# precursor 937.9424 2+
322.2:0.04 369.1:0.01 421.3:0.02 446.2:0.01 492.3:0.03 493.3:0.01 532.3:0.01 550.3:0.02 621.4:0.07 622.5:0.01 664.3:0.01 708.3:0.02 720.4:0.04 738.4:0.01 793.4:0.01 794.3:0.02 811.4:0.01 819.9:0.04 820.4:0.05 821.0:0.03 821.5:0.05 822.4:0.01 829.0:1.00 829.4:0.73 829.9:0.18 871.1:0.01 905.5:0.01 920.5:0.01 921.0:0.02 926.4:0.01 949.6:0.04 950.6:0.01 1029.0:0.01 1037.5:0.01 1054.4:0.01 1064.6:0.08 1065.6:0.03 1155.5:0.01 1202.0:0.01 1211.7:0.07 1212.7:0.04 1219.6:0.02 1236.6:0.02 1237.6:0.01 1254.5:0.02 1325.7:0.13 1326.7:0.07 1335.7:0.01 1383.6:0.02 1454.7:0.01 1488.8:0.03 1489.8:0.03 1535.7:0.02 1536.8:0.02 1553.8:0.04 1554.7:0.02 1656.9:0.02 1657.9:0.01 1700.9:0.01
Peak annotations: y2 +FR (322.2); y3 +V (421.3); y4 +A (492.3); y5 +E (621.4); y6 +V (720.4); y7 +T (821.5); y8 +Q (949.6); y9 +D (1064.6); y10 +F (1211.7); y11 +N (1325.7); y12 +Y (1488.8); y14++ +PA (829.0); b8 (926.4); b9 +Q (1054.4); b10 +T (1155.5); b13 +VEA (1454.7); b14 +V (1553.8); b15 +F (1700.9); y14-H2O++ (819.9); b7-NH3 (794.3); y4 isotope (493.3); y5 isotope (622.5); y7 isotope (822.4); y8 isotope (950.6); y9 isotope (1065.6); y10 isotope (1212.7); y11 isotope (1326.7); y12 isotope (1489.8); b14 isotope (1554.7)
Candidate peptides:
- SMPAYNFDQTVEAVFR, high
Mods: none | Elemental formula: C84H123N21O26S | Calculated mass: 1873.8669 Da | Precursor mass error: +1.8 ppm | Bond coverage: 13 of 15 | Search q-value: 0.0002 | From protein: Large ribosomal subunit protein uL1 (rplA, B7GNJ5) | Protein positions: 32-47 | Taxon: Bifidobacterium longum | Measured neutral mass: 1873.870 Da

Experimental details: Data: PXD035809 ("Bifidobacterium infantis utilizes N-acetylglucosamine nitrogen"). The study's record names Bifidobacterium longum subsp. infantis and Bifidobacterium longum subsp. infantis ATCC 15697 = JCM 1222 = DSM 20088. Recorded for this sample: strain: ATCC 15697 (UMA 272); material: cells; medium: modified MRS with L-cysteine 0.03% only; time: mid-exponential phase. Proteolysis was carried out with trypsin. Instrument = Orbitrap Fusion. Fragments were measured at unit resolution, so match them within 0.5 m/z.